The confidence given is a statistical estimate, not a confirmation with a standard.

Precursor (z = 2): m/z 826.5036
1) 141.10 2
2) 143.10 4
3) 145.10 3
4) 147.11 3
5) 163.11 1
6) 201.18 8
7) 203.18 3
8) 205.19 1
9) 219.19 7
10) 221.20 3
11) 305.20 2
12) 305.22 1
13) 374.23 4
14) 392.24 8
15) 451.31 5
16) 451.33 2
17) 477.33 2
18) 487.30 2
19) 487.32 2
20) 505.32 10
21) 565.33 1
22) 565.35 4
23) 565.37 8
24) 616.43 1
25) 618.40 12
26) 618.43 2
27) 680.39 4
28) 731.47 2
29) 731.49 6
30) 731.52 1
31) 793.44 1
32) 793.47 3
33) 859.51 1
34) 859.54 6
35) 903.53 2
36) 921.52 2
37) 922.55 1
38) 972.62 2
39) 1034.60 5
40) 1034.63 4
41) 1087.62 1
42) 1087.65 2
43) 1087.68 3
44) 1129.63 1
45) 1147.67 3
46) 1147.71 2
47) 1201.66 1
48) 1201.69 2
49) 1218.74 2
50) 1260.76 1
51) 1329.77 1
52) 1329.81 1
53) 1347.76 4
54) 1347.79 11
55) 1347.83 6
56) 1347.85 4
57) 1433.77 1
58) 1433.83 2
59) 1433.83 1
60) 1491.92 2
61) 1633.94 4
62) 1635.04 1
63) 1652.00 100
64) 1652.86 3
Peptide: (itraq8)-SIILQIDNK(itraq8)
Confidence: very high
Other contenders: none close
Chemical formula: C60[13C]14H130N18[15N]2O21
Cleavages seen: 8 of 8
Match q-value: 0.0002
Neutral mass: 1650.993 Da
Stretches of unproven order: none
Marked peaks:
1) 141.10 2 none
2) 143.10 4 none
3) 145.10 3 none
4) 147.11 3 none
5) 163.11 1 none
6) 201.18 8 none
7) 203.18 3 none
8) 205.19 1 none
9) 219.19 7 none
10) 221.20 3 none
11) 305.20 2 none
12) 305.22 1 none
13) 374.23 4 none
14) 392.24 8 b1
15) 451.31 5 y1
16) 451.33 2 none
17) 477.33 2 a2
18) 487.30 2 none
19) 487.32 2 b2-H2O
20) 505.32 10 b2
21) 565.33 1 none
22) 565.35 4 y7-H2O^2
23) 565.37 8 y2
24) 616.43 1 none
25) 618.40 12 b3
26) 618.43 2 none
27) 680.39 4 y3
28) 731.47 2 none
29) 731.49 6 b4
30) 731.52 1 none
31) 793.44 1 none
32) 793.47 3 y4
33) 859.51 1 none
34) 859.54 6 b5
35) 903.53 2 y5-H2O
36) 921.52 2 y5
37) 922.55 1 none
38) 972.62 2 b6
39) 1034.60 5 none
40) 1034.63 4 y6
41) 1087.62 1 none
42) 1087.65 2 none
43) 1087.68 3 b7
44) 1129.63 1 none
45) 1147.67 3 none
46) 1147.71 2 y7
47) 1201.66 1 none
48) 1201.69 2 b8
49) 1218.74 2 none
50) 1260.76 1 y8
51) 1329.77 1 none
52) 1329.81 1 none
53) 1347.76 4 none
54) 1347.79 11 none
55) 1347.83 6 none
56) 1347.85 4 none
57) 1433.77 1 none
58) 1433.83 2 none
59) 1433.83 1 none
60) 1491.92 2 none
61) 1633.94 4 none
62) 1635.04 1 none
63) 1652.00 100 p
64) 1652.86 3 none

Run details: Sample species: Arachis hypogaea. The sample: run type: fraction series; material: shell; extract: high-pH reversed-phase peptide fraction; itraq channels: mixed treatment conditions. Digestion was done with trypsin. Measurements were performed with TripleTOF 5600 as the instrument.